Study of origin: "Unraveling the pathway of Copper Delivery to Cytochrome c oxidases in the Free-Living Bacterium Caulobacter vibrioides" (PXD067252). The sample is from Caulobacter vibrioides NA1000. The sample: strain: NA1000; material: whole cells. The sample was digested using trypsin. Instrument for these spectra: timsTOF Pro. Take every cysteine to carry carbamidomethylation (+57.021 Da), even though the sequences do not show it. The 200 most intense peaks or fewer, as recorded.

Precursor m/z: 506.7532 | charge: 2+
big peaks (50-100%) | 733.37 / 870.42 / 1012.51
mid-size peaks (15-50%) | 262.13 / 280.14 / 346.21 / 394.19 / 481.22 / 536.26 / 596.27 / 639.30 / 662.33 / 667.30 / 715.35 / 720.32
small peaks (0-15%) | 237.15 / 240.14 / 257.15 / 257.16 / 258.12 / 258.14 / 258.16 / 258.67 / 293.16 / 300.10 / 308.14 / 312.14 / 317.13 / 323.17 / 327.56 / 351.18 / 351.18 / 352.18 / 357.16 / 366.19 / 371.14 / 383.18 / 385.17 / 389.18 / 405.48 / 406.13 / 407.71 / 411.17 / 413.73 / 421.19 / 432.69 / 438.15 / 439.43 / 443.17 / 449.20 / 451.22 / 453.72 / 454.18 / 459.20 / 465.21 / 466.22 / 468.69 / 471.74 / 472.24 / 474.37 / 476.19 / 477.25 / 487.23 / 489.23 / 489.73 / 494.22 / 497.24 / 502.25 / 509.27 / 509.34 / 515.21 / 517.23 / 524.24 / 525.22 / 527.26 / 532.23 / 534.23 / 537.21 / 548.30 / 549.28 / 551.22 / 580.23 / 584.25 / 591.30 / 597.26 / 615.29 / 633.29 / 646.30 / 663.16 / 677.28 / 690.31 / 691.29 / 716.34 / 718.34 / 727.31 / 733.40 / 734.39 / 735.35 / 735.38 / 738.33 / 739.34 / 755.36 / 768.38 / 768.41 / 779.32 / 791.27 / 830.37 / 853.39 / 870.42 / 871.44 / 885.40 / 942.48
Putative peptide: AAHANAMAQK
Probability: 99%
Chemical formula: C41H69N15O13S
Error: -0.1 ppm
Explained intensity: 40%
Cleavages seen: 7 of 9
Taxon: Caulobacter vibrioides
Order taken from the database: Q9-K10
Marked peaks:
- y3, 346.21
- y4, 477.25
- y6, 662.33
- y7, 733.37
- y8, 870.42
- b3, 280.14
- b4, 351.18
- b5, 465.21
- b6, 536.26
- b7, 667.30
- b8, 738.33
- y2-NH3, 258.14
- y7-NH3, 716.34
- y8-NH3, 853.39
- b3-H2O, 262.13
- b8-H2O, 720.32
- a7, 639.30